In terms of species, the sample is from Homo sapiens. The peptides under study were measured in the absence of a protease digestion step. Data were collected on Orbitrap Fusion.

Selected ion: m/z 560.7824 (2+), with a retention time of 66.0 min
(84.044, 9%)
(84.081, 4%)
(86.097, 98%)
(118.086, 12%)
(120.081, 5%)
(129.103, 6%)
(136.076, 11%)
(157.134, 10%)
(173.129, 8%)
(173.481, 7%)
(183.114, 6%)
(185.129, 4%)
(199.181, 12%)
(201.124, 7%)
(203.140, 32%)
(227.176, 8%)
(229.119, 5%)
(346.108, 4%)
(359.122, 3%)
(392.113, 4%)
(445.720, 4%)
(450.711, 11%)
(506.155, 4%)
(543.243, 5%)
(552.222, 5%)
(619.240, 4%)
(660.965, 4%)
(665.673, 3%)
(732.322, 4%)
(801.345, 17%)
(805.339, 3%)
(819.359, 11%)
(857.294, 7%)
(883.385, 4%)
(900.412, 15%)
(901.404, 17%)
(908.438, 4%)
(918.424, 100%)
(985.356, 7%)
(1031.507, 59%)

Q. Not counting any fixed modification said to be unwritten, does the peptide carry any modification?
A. Yes. Mods: oxidation on M5.

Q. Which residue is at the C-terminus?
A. Alanine, written A.

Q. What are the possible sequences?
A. ILNDM[Oxidation]ESVLA
How sure: 0.98

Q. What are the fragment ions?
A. 84.04: imm(E-18) | 86.10: imm(L/I) | 185.13: y(2)-18 | 199.18: a(2) | 203.14: y(2) | 227.18: b(2) | 392.11: int DM[Oxidation]E | 506.16: int NDM[Oxidation]E | 732.32: b(6) | 801.35: b(7)-18 | 819.36: b(7) | 900.41: b(8)-18 | 901.40: b(8)-17 | 918.42: b(8) | 1031.51: b(9)

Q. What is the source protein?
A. Transcriptional coactivator YAP1 (YAP1, P46937), residues 482 to 491.

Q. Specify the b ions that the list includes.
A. b2, b6, b7, b8 and b9.